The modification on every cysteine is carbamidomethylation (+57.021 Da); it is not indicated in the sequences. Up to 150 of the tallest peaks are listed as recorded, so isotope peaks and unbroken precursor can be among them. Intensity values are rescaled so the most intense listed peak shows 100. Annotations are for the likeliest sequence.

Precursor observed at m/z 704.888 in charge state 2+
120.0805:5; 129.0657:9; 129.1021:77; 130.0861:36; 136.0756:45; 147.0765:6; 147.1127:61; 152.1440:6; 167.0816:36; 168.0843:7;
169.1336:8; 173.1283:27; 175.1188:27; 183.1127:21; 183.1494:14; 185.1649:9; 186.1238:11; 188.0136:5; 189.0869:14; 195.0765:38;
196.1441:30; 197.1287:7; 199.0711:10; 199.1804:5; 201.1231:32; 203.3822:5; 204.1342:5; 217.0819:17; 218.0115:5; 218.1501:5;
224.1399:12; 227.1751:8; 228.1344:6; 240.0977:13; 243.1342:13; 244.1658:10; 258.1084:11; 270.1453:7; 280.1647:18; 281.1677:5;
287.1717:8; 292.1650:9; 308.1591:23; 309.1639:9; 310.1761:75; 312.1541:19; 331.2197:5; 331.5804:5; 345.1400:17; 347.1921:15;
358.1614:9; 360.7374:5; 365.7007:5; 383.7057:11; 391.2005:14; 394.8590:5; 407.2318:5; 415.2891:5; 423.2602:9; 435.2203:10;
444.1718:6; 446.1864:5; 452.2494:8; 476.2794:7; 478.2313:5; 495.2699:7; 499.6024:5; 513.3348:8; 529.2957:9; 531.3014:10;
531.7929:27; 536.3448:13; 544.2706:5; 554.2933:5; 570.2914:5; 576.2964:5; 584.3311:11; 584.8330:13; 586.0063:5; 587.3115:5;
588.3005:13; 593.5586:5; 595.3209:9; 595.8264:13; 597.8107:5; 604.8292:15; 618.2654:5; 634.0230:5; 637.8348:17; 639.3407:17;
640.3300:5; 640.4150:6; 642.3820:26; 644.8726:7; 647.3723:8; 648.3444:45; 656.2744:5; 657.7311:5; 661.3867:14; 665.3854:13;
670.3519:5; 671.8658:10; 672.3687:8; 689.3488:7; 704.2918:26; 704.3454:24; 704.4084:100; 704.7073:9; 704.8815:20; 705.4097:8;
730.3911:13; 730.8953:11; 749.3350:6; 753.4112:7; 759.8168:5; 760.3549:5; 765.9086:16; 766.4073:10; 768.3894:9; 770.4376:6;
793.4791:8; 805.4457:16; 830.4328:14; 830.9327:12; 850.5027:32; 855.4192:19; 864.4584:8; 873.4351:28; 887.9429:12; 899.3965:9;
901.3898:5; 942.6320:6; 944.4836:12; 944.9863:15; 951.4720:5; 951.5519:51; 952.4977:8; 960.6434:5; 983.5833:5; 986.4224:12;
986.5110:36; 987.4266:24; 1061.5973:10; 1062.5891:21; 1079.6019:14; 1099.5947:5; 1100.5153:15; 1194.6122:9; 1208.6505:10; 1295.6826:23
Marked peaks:
  129.10 y1-H2O
  130.09 y1-NH3
  136.08 immonium Y
  147.11 y1
  173.13 a2
  183.11 b2-H2O
  186.12 GK internal
  189.09 SE-CO internal
  199.07 SE-H2O internal
  199.18 LL-CO internal
  201.12 b2
  217.08 SE internal
  227.18 LL internal
  240.10 EQ-H2O internal
  243.13 EL internal
  258.11 EQ internal
  287.17 TGK internal
  292.17 y2-H2O
  310.18 y2
  312.15 b3-H2O
  345.14 SEQ internal
  423.26 y3
  446.19 SEQT internal
  476.28 y8 2+
  531.30 y9-H2O 2+
  531.79 y9-NH3 2+
  536.34 y4
  595.83 y10-H2O 2+
  604.83 y10 2+
  639.34 y11-H2O 2+
  647.37 y5-H2O
  648.34 y11 2+
  665.39 y5
  793.48 y6
  850.50 y7
  855.42 b8-H2O
  873.44 b8
  951.55 y8
  986.51 b9
  1061.60 y9-H2O
  1062.59 y9-NH3
  1079.60 y9
  1099.59 b10
  1208.65 y10
  1295.68 y11
Peptide call: ISEQTGKELLYK [99%]
PTMs: none
Formula: C63H105N15O21
Matched intensity: 46%
Species: Homo sapiens
Observed mass: 1407.761 Da
Residues the ladder does not order: none

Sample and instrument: Sampled organism(s): Homo sapiens. Sample conditions: clinical group: histologically normal; time: fetal; material: testis; extract: basic reversed-phase peptide fractionation; method: basic reversed-phase fractionation, LTQ Orbitrap Elite; fraction: 19. Method used for fragmentation: HCD.